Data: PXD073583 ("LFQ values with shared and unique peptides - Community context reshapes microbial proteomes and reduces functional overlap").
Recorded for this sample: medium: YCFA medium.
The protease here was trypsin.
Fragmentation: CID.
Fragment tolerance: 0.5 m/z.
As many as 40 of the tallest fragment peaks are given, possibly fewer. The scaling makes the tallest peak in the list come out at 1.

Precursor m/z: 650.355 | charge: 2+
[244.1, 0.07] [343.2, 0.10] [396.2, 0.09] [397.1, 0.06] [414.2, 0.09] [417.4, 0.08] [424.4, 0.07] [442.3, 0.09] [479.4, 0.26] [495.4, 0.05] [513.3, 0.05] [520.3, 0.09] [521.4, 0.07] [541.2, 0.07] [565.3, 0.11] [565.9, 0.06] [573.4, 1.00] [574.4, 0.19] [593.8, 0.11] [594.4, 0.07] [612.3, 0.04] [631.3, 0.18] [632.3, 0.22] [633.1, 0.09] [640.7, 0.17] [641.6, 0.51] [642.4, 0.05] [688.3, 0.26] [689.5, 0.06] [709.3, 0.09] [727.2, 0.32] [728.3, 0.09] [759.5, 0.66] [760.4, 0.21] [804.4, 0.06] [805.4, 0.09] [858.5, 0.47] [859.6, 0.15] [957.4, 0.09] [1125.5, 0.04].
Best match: LGGDVVADGVNKR, probability 0.99
Chemical formula: C54H94N18O19 | Share of listed intensity explained: 79% | Cleavages seen: 9 of 12 | Protein: Glucose-6-phosphate isomerase (pgi, A0A1M5WR47) | Protein positions: 105-117 | Precursor neutral mass: 1298.695 Da
Labelled peaks: {"417.4": "y3 +NKR", "573.4": "y5 +GV", "688.3": "y6 +D", "759.5": "y7 +A", "858.5": "y8 +V", "957.4": "y9 +V", "479.4": "y9^2", "565.3": "y11^2 +GD", "593.8": "y12^2 +G", "343.2": "b4", "442.3": "b5 +V", "541.2": "b6 +V", "612.3": "b7 +A", "727.2": "b8 +D", "1125.5": "b12", "424.4": "b5-H2O", "709.3": "b8-H2O", "414.2": "a5", "513.3": "a6", "641.6": "parent-H2O^2", "574.4": "y5 M+1", "689.5": "y6 M+1", "728.3": "b8 M+1", "760.4": "y7 M+1", "859.6": "y8 M+1"}